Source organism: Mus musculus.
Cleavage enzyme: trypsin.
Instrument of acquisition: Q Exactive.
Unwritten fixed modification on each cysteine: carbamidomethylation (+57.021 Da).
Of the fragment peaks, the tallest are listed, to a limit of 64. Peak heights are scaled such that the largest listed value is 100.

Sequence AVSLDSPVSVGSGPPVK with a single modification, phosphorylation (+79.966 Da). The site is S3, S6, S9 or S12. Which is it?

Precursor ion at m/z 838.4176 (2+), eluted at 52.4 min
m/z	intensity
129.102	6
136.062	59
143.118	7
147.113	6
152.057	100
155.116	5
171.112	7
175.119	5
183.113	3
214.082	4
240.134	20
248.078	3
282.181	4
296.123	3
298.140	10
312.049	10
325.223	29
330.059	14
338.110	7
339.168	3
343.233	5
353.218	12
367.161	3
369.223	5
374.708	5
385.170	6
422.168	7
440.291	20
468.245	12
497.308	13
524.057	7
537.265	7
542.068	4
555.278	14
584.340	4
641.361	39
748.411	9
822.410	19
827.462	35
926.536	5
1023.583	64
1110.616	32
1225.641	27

The evidence from b3 at 338.110, y12 at 1110.616 and y13 at 1225.641 fits S3 and not S6. What is seen for y9 at 827.462, y11 at 1023.583 and y12 at 1110.616 fits S3 and does not fit S9. Checked against y7 at 641.361, y9 at 827.462 and y11 at 1023.583: S3 fits, no fit for S12. Position of the modification: S3. Written out: AVS(+79.97)LDSPVSVGSGPPVK.

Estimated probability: 99%
Identified fragments:
y1-H2O	129.102
a2	143.118
y1	147.113
b2	171.112
b3-H3PO4	240.134
y3-H2O	325.223
b3	338.110
int. SGPP	339.168
y3	343.233
b4-H3PO4	353.218
y4	440.291
b5-H3PO4	468.245
y5	497.308
b6-H3PO4	555.278
y6	584.340
y7	641.361
y9	827.462
y10	926.536
y11	1023.583
y12	1110.616
y13	1225.641